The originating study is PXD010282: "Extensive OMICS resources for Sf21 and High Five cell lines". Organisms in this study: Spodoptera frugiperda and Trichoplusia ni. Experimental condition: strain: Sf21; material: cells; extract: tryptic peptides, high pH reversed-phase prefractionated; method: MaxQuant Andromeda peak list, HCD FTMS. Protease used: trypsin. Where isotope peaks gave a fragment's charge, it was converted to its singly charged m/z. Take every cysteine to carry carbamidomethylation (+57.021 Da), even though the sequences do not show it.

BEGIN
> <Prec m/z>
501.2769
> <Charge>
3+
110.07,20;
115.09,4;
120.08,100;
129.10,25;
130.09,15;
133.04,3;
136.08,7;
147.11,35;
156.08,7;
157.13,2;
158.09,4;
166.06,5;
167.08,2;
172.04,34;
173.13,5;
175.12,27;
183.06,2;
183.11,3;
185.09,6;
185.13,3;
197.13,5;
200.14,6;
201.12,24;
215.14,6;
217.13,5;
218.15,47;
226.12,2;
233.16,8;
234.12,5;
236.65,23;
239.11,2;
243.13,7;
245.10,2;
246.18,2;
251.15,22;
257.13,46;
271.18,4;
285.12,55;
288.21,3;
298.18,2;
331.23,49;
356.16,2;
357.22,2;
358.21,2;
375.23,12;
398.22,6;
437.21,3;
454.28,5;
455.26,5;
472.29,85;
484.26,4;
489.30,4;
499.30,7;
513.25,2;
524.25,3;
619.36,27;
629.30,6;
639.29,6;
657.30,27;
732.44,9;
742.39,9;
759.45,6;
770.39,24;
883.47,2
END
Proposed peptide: LHFDSGILFPSLR
Estimated confidence: 0.99
Modifications: none
Molecular formula: C71H108N18O18
Theoretical neutral mass: 1500.8089 Da
Precursor error: -0.0 ppm
Intensity explained: 58%
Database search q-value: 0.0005
Annotated peaks:
110.07  imm(H)
120.08  imm(F)
158.09  y(1)-NH3
167.08  int PS-H2O
173.13  int SL-CO
175.12  y(1)
183.11  int SL-H2O
185.09  int PS
201.12  int SL
236.65  y(4)^2
251.15  b(2)
257.13  b(4)^2
271.18  y(2)-NH3
288.21  y(2)
298.18  int PSL
358.21  int LFP
375.23  y(3)
398.22  b(3)
454.28  y(4)-H2O
455.26  y(4)-NH3
472.29  y(4)
513.25  b(4)
619.36  y(5)
629.30  a(6)
639.29  b(6)-H2O
657.30  b(6)
732.44  y(6)
742.39  a(7)
770.39  b(7)
883.47  b(8)